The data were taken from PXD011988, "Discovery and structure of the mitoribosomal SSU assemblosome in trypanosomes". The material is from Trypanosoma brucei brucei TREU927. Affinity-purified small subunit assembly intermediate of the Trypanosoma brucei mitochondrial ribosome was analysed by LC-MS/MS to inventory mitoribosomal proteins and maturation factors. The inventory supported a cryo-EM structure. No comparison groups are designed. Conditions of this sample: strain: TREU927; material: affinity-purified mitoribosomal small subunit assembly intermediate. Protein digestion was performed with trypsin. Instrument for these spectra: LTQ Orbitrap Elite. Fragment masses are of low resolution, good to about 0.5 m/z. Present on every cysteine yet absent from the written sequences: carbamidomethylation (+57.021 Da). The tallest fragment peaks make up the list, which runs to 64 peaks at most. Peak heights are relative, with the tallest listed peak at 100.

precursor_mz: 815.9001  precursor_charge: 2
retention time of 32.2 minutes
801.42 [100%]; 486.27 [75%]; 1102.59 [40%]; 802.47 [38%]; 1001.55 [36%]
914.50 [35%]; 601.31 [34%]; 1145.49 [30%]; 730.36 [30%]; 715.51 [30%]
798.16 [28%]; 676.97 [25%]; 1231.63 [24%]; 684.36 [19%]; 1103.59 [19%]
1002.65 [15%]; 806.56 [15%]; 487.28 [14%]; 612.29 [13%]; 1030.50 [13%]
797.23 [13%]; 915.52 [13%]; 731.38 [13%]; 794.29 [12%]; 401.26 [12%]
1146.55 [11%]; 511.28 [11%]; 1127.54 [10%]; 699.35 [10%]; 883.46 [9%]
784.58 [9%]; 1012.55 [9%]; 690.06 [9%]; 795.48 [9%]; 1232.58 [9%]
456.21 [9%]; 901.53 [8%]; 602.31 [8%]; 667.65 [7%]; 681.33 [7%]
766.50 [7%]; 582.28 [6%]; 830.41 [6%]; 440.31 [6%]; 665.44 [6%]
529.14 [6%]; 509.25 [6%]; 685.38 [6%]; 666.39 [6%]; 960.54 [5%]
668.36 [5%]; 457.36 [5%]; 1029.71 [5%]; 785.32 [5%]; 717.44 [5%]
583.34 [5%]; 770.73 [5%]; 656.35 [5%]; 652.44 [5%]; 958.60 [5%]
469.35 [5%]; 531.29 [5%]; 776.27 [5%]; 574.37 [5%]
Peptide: VGDGAETSIAEDPLTR, probability 99%
Mods: none; Chemical formula: C67H111N19O28; Monoisotopic mass: 1629.7846 Da; Precursor error: +0.6 ppm; Share of listed intensity explained: 68%; Bonds covered: 9 of 15; Neutral mass: 1629.786 Da
Interpreted peaks:
801.42 [100%] y7+; 486.27 [75%] y4+; 1102.59 [40%] y10+; 802.47 [38%] y7+ isotope; 1001.55 [36%] y9+
914.50 [35%] y8+; 601.31 [34%] y5+; 1145.49 [30%] b12+; 730.36 [30%] y6+; 715.51 [30%] unassigned
798.16 [28%] unassigned; 676.97 [25%] unassigned; 1231.63 [24%] y11+; 684.36 [19%] unassigned; 1103.59 [19%] y10+ isotope
1002.65 [15%] y9+ isotope; 806.56 [15%] unassigned; 487.28 [14%] y4+ isotope; 612.29 [13%] b7-H2O+; 1030.50 [13%] b11+
797.23 [13%] unassigned; 915.52 [13%] y8+ isotope; 731.38 [13%] y6+ isotope; 794.29 [12%] unassigned; 401.26 [12%] unassigned
1146.55 [11%] b12+ isotope; 511.28 [11%] b6-H2O+; 1127.54 [10%] b12-H2O+; 699.35 [10%] b8-H2O+; 883.46 [9%] b10-H2O+
784.58 [9%] unassigned; 1012.55 [9%] b11-H2O+; 690.06 [9%] unassigned; 795.48 [9%] unassigned; 1232.58 [9%] y11+ isotope
456.21 [9%] unassigned; 901.53 [8%] b10+; 602.31 [8%] unassigned; 667.65 [7%] unassigned; 681.33 [7%] unassigned
766.50 [7%] y15++; 582.28 [6%] unassigned; 830.41 [6%] b9+; 440.31 [6%] unassigned; 665.44 [6%] unassigned
529.14 [6%] b6+; 509.25 [6%] unassigned; 685.38 [6%] unassigned; 666.39 [6%] unassigned; 960.54 [5%] unassigned
668.36 [5%] unassigned; 457.36 [5%] unassigned; 1029.71 [5%] unassigned; 785.32 [5%] unassigned; 717.44 [5%] b8+
583.34 [5%] unassigned; 770.73 [5%] unassigned; 656.35 [5%] unassigned; 652.44 [5%] unassigned; 958.60 [5%] unassigned
469.35 [5%] y4-NH3+; 531.29 [5%] unassigned; 776.27 [5%] unassigned; 574.37 [5%] unassigned